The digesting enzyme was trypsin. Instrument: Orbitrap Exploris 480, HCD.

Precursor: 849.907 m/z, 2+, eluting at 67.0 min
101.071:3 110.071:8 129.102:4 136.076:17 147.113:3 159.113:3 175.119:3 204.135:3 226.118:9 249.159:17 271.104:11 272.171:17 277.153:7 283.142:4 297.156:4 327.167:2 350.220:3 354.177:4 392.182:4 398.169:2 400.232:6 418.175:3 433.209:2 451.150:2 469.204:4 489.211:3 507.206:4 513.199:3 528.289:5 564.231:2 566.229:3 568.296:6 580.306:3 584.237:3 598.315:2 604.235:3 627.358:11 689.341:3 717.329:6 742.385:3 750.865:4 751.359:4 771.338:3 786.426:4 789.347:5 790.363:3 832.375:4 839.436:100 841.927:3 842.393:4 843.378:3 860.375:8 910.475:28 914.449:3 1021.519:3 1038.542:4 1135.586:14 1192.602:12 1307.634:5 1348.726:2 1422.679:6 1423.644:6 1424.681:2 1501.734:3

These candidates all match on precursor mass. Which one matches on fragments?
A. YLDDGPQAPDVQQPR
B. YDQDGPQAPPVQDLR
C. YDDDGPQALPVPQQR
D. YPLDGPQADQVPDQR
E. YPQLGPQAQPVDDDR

Candidate A, YLDDGPQAPDVQQPR. b and y ion matches: 20 for A, 1 for B, 3 for C, 3 for D and 1 for E.

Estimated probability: 99%
Assigned peaks: 101.071 -> immonium Q | 136.076 -> immonium Y | 175.119 -> y1 | 226.118 -> int(PQ) | 249.159 -> a2 | 272.171 -> y2 | 277.153 -> b2 | 283.142 -> int(GPQ) | 297.156 -> int(PQA) | 354.177 -> int(QQP) | 392.182 -> b3 | 398.169 -> int(DGPQ) | 400.232 -> y3 | 507.206 -> b4 | 528.289 -> y4 | 564.231 -> b5 | 568.296 -> y10++ | 627.358 -> y5 | 742.385 -> y6 | 771.338 -> b7-H2O | 789.347 -> b7 | 839.436 -> y7 | 860.375 -> b8 | 910.475 -> y8 | 1021.519 -> y9-NH3 | 1038.542 -> y9 | 1135.586 -> y10 | 1192.602 -> y11 | 1307.634 -> y12 | 1422.679 -> y13